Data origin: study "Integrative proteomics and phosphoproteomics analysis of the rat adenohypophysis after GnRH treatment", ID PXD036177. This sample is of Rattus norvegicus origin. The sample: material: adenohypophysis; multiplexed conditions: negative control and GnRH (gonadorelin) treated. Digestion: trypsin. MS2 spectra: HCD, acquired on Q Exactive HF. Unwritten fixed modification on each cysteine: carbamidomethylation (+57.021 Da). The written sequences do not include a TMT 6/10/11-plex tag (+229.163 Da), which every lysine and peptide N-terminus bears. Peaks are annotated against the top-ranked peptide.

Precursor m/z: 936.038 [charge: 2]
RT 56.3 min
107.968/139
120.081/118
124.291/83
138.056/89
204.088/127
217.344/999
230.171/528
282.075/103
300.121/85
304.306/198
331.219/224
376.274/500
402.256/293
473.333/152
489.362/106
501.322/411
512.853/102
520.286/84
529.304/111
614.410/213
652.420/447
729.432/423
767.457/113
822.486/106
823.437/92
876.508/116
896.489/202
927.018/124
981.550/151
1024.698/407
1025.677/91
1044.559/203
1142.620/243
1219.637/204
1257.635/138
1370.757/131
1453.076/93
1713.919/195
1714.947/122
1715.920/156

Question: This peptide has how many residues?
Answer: Number of residues: 12.

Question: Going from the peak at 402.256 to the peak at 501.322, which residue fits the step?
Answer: Taking the difference yields 99.066, in agreement with valine (V), residue mass 99.068.

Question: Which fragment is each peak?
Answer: 376.274 y1, 489.362 y2, 652.420 y3, 767.457 y4, 896.489 y5, 1142.620 y7, 1257.635 y8, 1370.757 y9, 331.219 b1, 402.256 b2, 501.322 b3, 614.410 b4, 729.432 b5, 876.508 b6, 1219.637 b9, 473.333 a3, 927.018 parent-H2O++, 120.081 imm. F, 230.171 cleaved tag

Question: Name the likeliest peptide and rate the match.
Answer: TAVLDFVEDYLK
ID confidence: very high

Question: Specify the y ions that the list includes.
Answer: y1, y2, y3, y4, y5, y7, y8 and y9.